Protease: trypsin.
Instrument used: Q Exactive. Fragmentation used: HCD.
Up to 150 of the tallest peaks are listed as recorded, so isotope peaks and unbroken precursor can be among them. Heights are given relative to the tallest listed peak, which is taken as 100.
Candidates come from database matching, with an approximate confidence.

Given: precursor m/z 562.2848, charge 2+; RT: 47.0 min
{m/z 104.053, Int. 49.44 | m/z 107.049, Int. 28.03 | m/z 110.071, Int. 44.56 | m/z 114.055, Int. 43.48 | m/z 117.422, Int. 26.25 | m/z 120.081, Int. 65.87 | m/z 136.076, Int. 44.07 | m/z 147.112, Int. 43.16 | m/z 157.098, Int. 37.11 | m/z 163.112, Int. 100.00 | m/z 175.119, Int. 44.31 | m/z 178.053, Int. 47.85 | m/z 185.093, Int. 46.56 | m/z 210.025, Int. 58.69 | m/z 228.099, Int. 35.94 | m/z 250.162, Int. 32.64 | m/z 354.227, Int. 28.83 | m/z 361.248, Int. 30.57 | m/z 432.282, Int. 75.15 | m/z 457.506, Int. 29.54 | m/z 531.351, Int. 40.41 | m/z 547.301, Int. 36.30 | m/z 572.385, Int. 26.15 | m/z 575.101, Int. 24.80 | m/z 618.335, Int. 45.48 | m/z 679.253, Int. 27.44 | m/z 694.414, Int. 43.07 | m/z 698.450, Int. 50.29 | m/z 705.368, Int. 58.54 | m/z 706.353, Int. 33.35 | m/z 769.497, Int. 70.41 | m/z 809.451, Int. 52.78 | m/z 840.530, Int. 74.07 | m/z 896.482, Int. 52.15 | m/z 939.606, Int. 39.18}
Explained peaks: 147.112 y1, 361.248 y3, 432.282 y4, 531.351 y5, 694.414 y6, 809.451 y7, 896.482 y8, 114.055 b1, 228.099 b2, 136.076 imm(Y)
Peptide: (+42.01)-ANSDYVATLK (confidence 99%)
Theoretical neutral mass: 1122.5557 Da; Precursor mass error: -0.6 ppm; Matched intensity: 29%; Bonds covered: 8 of 9; Residues whose order the peaks leave open: T8-L9